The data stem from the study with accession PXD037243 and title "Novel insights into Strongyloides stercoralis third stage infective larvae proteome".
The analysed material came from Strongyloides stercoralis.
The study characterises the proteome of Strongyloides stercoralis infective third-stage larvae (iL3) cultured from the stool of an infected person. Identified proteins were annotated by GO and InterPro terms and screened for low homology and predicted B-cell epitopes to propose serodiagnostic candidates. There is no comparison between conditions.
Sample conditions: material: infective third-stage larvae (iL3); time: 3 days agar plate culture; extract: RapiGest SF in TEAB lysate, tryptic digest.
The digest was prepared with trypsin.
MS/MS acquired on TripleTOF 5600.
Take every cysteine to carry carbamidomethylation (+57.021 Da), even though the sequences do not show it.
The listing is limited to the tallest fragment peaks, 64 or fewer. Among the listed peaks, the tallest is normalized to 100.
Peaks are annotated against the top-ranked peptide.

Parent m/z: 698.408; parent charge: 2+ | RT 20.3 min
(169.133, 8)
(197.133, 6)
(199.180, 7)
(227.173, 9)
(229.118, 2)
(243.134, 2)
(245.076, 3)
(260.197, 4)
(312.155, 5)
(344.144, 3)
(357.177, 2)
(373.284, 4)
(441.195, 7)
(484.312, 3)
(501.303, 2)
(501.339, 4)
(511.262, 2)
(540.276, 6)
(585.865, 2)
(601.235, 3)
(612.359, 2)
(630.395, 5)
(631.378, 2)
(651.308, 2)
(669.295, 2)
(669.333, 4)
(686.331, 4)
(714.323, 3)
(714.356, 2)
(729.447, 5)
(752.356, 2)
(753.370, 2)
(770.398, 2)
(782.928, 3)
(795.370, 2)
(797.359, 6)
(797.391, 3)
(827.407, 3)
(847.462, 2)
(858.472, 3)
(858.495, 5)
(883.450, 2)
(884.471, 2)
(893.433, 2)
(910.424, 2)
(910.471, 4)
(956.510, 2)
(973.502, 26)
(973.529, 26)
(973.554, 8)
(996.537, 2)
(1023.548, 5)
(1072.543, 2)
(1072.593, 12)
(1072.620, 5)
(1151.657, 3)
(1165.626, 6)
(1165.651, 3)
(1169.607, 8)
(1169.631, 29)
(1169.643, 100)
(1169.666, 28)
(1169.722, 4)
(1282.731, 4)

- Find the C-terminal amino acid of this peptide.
  The residue is lysine (K).

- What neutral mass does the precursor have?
  Take the m/z, subtract 1.00728, multiply what remains by 2, and you get 1394.801 Da.

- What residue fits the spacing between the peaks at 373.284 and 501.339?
  Between the peaks lies a gap of 128.055, matching glutamine (Q), for which the residue mass is 128.059.

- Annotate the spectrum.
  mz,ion
1169.643,y10
973.529,y8
1072.593,y9
227.173,b2
199.180,a2
1023.548,b9
312.155,int(PVD)
729.447,y6
858.495,y7
1282.731,y11
260.197,y2
501.339,y4
373.284,y3
344.144,int(VDE)
484.312,y4-17
245.076,int(DE)
357.177,int(VEQ)
956.510,y8-17
229.118,int(EV)

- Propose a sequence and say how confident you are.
  ILPVDEVEQLLK, 0.99

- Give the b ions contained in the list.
  b2 and b9.

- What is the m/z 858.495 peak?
  Peak at m/z 858.495, assigned y7: the last 7 residues (EVEQLLK), charge 1+.

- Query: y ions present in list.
  y2, y3, y4, y6, y7, y8, y9, y10 and y11.